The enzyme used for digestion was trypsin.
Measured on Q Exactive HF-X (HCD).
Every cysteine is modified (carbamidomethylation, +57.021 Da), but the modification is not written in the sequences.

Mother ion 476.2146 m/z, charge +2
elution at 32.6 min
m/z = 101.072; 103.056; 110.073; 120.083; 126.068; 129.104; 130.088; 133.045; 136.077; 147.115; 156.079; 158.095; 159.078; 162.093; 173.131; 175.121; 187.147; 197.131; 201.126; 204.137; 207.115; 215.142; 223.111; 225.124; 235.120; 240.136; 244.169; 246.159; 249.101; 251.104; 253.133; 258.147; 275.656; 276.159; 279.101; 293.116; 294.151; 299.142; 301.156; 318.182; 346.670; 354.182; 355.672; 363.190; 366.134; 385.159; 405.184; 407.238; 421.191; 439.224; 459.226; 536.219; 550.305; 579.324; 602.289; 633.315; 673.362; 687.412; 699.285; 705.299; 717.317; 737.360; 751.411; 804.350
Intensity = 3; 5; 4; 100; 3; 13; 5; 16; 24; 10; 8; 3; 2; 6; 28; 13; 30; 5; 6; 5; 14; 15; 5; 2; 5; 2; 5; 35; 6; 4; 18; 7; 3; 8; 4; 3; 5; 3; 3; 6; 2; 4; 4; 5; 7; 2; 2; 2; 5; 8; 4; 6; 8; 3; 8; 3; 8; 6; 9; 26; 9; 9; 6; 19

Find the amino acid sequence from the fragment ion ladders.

The precursor m/z of 476.2146 at charge 2+ translates to a neutral mass of 950.415 Da.

Beginning at water plus a proton (19.018), read the y ions from the C-terminus:
y1 147.115: +128.097 = K
y2 276.159: +129.044 = E
y3 439.224: +163.065 = Y
y4 602.289: +163.065 = Y
y5 717.317: +115.028 = D
y6 804.350: +87.033 = S
The last y ion falls 147.07 short of MH+, which corresponds to F

This spectrum was matched to FSDYYEK, which has a computed mass of 950.402 Da.

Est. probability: 99%
Peak identities:
147.115 → y1
276.159 → y2
439.224 → y3
602.289 → y4
717.317 → y5
804.350 → y6
129.104 → y1-H2O
130.088 → y1-NH3
258.147 → y2-H2O
207.115 → a2
366.134 → internal SDY
120.083 → immonium F
136.077 → immonium Y